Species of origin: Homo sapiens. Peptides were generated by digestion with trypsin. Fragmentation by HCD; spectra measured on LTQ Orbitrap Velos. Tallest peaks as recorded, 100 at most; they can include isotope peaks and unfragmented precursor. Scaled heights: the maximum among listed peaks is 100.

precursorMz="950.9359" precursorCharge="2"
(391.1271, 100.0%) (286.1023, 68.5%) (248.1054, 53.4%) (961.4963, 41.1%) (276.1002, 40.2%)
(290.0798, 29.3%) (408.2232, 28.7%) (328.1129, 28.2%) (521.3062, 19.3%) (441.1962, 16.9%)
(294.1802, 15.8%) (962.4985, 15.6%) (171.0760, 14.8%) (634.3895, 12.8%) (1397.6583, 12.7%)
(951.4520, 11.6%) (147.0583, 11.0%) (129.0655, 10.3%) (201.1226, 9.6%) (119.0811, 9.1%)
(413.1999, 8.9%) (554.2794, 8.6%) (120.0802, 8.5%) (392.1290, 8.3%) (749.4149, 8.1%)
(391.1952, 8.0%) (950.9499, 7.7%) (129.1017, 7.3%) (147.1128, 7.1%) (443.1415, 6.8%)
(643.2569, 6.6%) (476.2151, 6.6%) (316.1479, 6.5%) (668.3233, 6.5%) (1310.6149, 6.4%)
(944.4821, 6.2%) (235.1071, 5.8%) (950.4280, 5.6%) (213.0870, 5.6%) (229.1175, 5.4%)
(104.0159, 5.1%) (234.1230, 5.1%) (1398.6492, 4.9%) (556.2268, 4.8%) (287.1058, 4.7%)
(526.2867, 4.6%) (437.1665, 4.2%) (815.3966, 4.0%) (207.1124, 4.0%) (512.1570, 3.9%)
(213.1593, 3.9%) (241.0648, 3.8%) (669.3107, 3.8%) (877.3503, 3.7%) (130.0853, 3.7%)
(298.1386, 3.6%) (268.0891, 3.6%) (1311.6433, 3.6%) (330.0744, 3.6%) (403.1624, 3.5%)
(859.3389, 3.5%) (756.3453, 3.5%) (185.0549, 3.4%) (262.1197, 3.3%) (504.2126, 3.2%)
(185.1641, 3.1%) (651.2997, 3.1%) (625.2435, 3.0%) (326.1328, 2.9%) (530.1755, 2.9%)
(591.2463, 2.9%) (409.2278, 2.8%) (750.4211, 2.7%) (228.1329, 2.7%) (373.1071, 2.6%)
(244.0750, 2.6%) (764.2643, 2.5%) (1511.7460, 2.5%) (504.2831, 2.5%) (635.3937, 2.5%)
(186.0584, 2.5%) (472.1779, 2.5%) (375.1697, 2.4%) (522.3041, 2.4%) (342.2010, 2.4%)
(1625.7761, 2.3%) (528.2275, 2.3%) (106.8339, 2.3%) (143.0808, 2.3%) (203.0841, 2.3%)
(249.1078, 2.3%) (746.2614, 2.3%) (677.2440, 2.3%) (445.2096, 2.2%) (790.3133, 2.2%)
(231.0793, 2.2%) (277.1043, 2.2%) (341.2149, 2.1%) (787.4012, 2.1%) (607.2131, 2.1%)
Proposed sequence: TC[Propionamide]DISFSDPDDLLNFK
Certainty: likely
Observed mass: 1899.857 Da
Ions assigned: 147.1128 -> y_1+, 294.1802 -> y_2+, 408.2232 -> y_3+, 521.3062 -> y_4+, 634.3895 -> y_5+, 749.4149 -> y_6+, 961.4963 -> y_8+, 1310.6149 -> y_11+, 1397.6583 -> y_12+, 1625.7761 -> y_14+, 276.1002 -> b_2+, 391.1271 -> b_3+, 504.2126 -> b_4+, 591.2463 -> b_5+, 129.1017 -> y_1-H2O+, 130.0853 -> y_1-NH3+, 391.1952 -> y_3-NH3+, 504.2831 -> y_4-NH3+, 944.4821 -> y_8-NH3+, 248.1054 -> a_2+, 476.2151 -> a_4+, 201.1226 -> internal IS, 207.1124 -> internal SF-CO, 213.0870 -> internal DP, 228.1329 -> internal LN, 229.1175 -> internal DI, 234.1230 -> internal NF-CO, 235.1071 -> internal SF, 262.1197 -> internal NF, 290.0798 -> internal C[Propionamide]D, 298.1386 -> internal DIS-H2O, 316.1479 -> internal DIS, 328.1129 -> internal DPD, 341.2149 -> internal LLN, 342.2010 -> internal DLL, 403.1624 -> internal C[Propionamide]DI, 437.1665 -> internal SFSD, 441.1962 -> internal PDDL, 443.1415 -> internal DPDD, 554.2794 -> internal PDDLL, 668.3233 -> internal PDDLLN, 120.0802 -> immonium F, 249.1078 -> a_2+ isotope, 277.1043 -> b_2+ isotope, 392.1290 -> b_3+ isotope, 409.2278 -> y_3+ isotope, 635.3937 -> y_5+ isotope, 750.4211 -> y_6+ isotope, 962.4985 -> y_8+ isotope